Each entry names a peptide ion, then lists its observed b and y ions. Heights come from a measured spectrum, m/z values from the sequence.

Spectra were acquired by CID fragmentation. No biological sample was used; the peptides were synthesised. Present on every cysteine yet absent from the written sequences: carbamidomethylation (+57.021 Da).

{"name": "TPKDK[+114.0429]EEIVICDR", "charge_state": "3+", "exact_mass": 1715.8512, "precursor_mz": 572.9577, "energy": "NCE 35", "data": [[175.119, 2, "y1"], [199.108, 1, "b2"], [282.134, 3, "y4(2+)"], [290.146, 2, "y2"], [327.203, 2, "b3"], [331.668, 3, "y5(2+)"], [342.687, 1, "b5(2+)"], [388.210, 2, "y6(2+)"], [407.209, 8, "b6(2+)"], [442.230, 3, "b4"], [450.177, 36, "y3"], [452.731, 2, "y7(2+)"], [471.730, 30, "b7(2+)"], [528.272, 100, "b8(2+)"], [563.261, 70, "y4"], [577.806, 5, "b9(2+)"], [634.348, 19, "b10(2+)"], [638.322, 3, "y9(2+)"], [662.329, 72, "y5"], [684.367, 3, "b5"], [695.835, 1, "y10(2+)"], [714.364, 3, "b11(2+)"], [759.883, 6, "y11(2+)"], [771.877, 3, "b12(2+)"], [775.413, 16, "y6"], [808.409, 1, "y12(2+)"], [813.410, 5, "b6"], [904.456, 3, "y7"], [942.453, 7, "b7"], [1055.537, 4, "b8"], [1154.605, 1, "b9"]]}

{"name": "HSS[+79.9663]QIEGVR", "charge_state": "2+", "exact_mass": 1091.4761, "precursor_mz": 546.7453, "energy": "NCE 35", "data": [[175.119, 37, "y1"], [225.098, 96, "b2"], [260.581, 1, "b4(2+)"], [274.187, 11, "y2"], [287.171, 5, "y5(2+)"], [317.123, 2, "b5(2+)"], [331.209, 98, "y3"], [351.201, 2, "y6(2+)"], [381.645, 8, "b6(2+)"], [392.097, 12, "b3"], [410.155, 6, "b7(2+)"], [434.700, 70, "y7(2+)"], [459.689, 19, "b8(2+)"], [460.251, 100, "y4"], [478.216, 13, "y8(2+)"], [520.155, 53, "b4"], [573.336, 41, "y5"], [633.239, 41, "b5"], [701.394, 97, "y6"], [762.282, 72, "b6"], [819.303, 9, "b7"], [868.392, 77, "y7"], [918.372, 61, "b8"], [955.424, 42, "y8"]]}

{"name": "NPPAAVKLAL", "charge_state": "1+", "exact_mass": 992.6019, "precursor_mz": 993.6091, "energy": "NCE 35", "data": [[444.318, 10, "y4"], [451.230, 3, "b5"], [543.386, 3, "y5"], [550.298, 18, "b6"], [614.424, 2, "y6"], [678.393, 11, "b7"], [685.461, 2, "y7"], [782.513, 19, "y8"], [791.477, 51, "b8"], [862.515, 100, "b9"], [879.566, 29, "y9"]]}

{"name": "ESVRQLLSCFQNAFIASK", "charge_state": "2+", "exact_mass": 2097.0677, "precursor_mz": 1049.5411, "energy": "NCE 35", "data": [[305.182, 16, "y3"], [418.266, 33, "y4"], [472.251, 20, "b4"], [565.334, 33, "y5"], [593.290, 2, "y10(2+)"], [600.310, 13, "b5"], [610.808, 9, "b10(2+)"], [636.372, 20, "y6"], [674.838, 7, "b11(2+)"], [693.348, 4, "y12(2+)"], [713.394, 36, "b6"], [731.859, 7, "b12(2+)"], [749.890, 11, "y13(2+)"], [750.414, 40, "y7"], [767.378, 87, "b13(2+)"], [826.478, 100, "b7"], [840.912, 9, "b14(2+)"], [878.473, 16, "y8"], [891.970, 4, "y15(2+)"], [897.454, 22, "b15(2+)"], [913.510, 31, "b8"], [932.972, 9, "b16(2+)"], [941.504, 13, "y16(2+)"], [976.488, 13, "b17(2+)"], [985.020, 11, "y17(2+)"], [1025.542, 20, "y9"], [1073.541, 16, "b9"], [1185.572, 16, "y10"], [1220.609, 29, "b10"], [1272.604, 36, "y11"], [1348.668, 29, "b11"], [1385.688, 9, "y12"], [1462.711, 16, "b12"], [1498.772, 4, "y13"], [1533.748, 22, "b13"], [1680.816, 18, "b14"], [1793.900, 13, "b15"], [1864.937, 4, "b16"]]}

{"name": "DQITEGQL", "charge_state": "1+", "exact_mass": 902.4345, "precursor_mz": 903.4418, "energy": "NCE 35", "data": [[317.182, 1, "y3"], [357.177, 6, "b3"], [446.225, 6, "y4"], [458.225, 6, "b4"], [547.272, 26, "y5"], [587.267, 19, "b5"], [644.289, 16, "b6"], [660.356, 13, "y6"], [772.347, 100, "b7"], [788.415, 4, "y7"]]}

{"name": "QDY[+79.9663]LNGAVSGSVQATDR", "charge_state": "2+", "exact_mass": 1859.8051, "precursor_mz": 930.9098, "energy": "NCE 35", "data": [[290.146, 5, "y2"], [391.194, 9, "y3"], [417.209, 1, "y8(2+)"], [460.725, 10, "y9(2+)"], [462.231, 25, "y4"], [487.122, 8, "b3"], [510.259, 5, "y10(2+)"], [545.778, 4, "y11(2+)"], [574.289, 4, "y12(2+)"], [590.289, 39, "y5"], [600.207, 11, "b4"], [631.310, 9, "y13(2+)"], [689.358, 23, "y6"], [714.249, 14, "b5"], [771.271, 7, "b6"], [776.390, 26, "y7"], [809.367, 15, "y15(2+)"], [833.411, 57, "y8"], [842.308, 15, "b7"], [866.881, 8, "y16(2+)"], [920.443, 100, "y9"], [941.376, 4, "b8"], [1019.512, 45, "y10"], [1028.408, 5, "b9"], [1085.430, 6, "b10"], [1090.549, 13, "y11"], [1147.570, 31, "y12"], [1172.462, 6, "b11"], [1261.613, 17, "y13"], [1271.530, 7, "b12"], [1374.697, 18, "y14"], [1399.589, 6, "b13"], [1470.626, 3, "b14"], [1571.674, 2, "b15"], [1686.701, 4, "b16"]]}

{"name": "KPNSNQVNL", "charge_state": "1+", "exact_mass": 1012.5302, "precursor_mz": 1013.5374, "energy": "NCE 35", "data": [[340.198, 6, "b3"], [427.230, 11, "b4"], [473.272, 4, "y4"], [541.273, 8, "b5"], [587.315, 2, "y5"], [669.331, 23, "b6"], [674.347, 3, "y6"], [768.400, 100, "b7"], [788.390, 12, "y7"], [882.443, 53, "b8"], [885.442, 31, "y8"]]}

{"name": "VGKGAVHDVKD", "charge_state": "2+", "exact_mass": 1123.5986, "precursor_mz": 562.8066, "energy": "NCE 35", "data": [[262.140, 13, "y2"], [285.192, 11, "b3"], [325.193, 13, "b7(2+)"], [342.214, 3, "b4"], [361.208, 43, "y3"], [382.706, 8, "b8(2+)"], [413.251, 6, "b5"], [432.240, 21, "b9(2+)"], [476.235, 8, "y4"], [484.762, 51, "y9(2+)"], [496.288, 100, "b10(2+)"], [512.319, 24, "b6"], [513.272, 26, "y10(2+)"], [613.294, 17, "y5"], [649.378, 14, "b7"], [712.362, 17, "y6"], [764.405, 73, "b8"], [783.400, 8, "y7"], [840.421, 37, "y8"], [863.473, 45, "b9"]]}

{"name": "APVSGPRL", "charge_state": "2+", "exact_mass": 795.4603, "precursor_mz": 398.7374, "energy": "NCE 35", "data": [[169.097, 29, "b2"], [268.166, 18, "b3"], [314.692, 13, "y6(2+)"], [333.190, 5, "b7(2+)"], [355.198, 13, "b4"], [363.219, 100, "y7(2+)"], [385.256, 12, "y3"], [412.219, 4, "b5"], [442.277, 44, "y4"], [529.309, 83, "y5"], [628.378, 54, "y6"], [725.430, 3, "y7"]]}